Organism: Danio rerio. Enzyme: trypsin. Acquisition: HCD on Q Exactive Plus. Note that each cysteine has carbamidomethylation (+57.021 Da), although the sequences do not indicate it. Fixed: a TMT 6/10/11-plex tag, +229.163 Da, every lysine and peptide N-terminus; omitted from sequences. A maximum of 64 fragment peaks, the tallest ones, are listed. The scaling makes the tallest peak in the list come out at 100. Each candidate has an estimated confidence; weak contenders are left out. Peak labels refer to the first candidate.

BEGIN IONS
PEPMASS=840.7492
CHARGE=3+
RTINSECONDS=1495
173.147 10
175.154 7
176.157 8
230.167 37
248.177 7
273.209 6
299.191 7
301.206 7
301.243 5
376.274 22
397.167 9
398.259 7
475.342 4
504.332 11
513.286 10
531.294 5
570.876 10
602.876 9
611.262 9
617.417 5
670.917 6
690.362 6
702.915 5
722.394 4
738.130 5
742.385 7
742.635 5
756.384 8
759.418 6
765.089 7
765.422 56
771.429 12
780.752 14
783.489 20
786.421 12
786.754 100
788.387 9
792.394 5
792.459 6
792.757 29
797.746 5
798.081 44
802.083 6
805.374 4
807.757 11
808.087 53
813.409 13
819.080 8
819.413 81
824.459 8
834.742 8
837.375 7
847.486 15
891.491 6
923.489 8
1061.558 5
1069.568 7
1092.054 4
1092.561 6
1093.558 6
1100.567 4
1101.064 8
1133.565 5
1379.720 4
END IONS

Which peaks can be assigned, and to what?
prec-CH4SO 3+ = 819.413; prec-H3PO4 3+ = 808.087; tag ion = 230.167; y1 = 376.274; y5-CH4SO = 783.489; y5 = 847.486; b3-H3PO4 = 513.286; y6-CH4SO 2+ = 570.876; y6 2+ = 602.876; b3 = 611.262; b1 = 397.167; b10-H3PO4 2+ = 788.387; y10 2+ = 824.459; prec-H2O 3+ = 834.742; b2-H3PO4 = 398.259; b10 2+ = 837.375; y10-CH4SO 2+ = 792.459; y8-CH4SO 2+ = 670.917; y8 2+ = 702.915; y2 = 475.342

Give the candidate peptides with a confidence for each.
S(ph)VDM(ox)DNEAEKPQM(ox)VK (0.99)

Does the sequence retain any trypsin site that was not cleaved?
No missed cleavages.

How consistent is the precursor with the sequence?
A theoretical m/z of 840.7492 puts the error at 0.0 ppm.

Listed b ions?
b1, b3 and b10.